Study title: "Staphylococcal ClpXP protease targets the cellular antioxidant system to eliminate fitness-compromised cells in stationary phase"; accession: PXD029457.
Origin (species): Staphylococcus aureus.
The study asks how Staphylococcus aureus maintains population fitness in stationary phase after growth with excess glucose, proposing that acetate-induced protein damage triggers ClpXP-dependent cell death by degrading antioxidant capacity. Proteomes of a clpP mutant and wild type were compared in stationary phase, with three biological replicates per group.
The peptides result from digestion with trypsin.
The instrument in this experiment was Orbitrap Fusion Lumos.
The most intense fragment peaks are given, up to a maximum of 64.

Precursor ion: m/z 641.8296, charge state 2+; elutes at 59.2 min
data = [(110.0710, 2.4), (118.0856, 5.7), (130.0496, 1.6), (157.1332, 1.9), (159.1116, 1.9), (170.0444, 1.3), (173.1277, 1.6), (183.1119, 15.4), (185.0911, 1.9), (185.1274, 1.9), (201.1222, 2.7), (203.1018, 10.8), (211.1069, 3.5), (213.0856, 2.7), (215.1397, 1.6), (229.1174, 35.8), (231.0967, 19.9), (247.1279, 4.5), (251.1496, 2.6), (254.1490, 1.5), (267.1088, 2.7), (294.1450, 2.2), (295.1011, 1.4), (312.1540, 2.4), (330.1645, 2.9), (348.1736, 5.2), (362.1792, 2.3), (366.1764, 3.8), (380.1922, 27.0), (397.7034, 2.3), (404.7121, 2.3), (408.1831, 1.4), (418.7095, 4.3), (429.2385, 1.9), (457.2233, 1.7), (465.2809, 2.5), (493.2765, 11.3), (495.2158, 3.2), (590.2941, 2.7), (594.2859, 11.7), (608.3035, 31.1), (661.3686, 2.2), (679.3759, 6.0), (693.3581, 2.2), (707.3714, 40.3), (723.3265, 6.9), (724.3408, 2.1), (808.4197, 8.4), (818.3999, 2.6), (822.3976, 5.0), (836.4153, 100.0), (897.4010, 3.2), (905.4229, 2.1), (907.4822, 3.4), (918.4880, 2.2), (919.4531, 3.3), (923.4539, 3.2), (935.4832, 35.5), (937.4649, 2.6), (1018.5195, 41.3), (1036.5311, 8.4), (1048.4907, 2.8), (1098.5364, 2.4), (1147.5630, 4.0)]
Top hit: IEHIDVEVTEV [99%]
PTMs: none
Elemental formula: C56H91N13O21
Precursor error: -0.5 ppm
Matched intensity: 85%
Cleavages seen: 8 of 10
Order taken from the database: I1-H3
Explained peaks: b7 836.4153; b9-H2O 1018.5195; b6 707.3714; y2-H2O 229.1174; b8 935.4832; b5 608.3035; b3 380.1922; TE internal 231.0967; VT-H2O internal 183.1119; b4 493.2765; TE-CO internal 203.1018; b9 1036.5311; a7 808.4197; a6 679.3759; y1 118.0856; y3 348.1736; y2 247.1279; b7²⁺ 418.7095; b10-H2O 1147.5630; HID internal 366.1764; a8 907.4822; EHID internal 495.2158; y3-H2O 330.1645; EH internal 267.1088; TE-H2O internal 213.0856; VT internal 201.1222; b5-H2O 590.2941; HI internal 251.1496; b7-H2O 818.3999; a4 465.2809; H immonium 110.0710; b3-H2O 362.1792; y4-H2O 429.2385; VT-CO internal 173.1277; a2 215.1397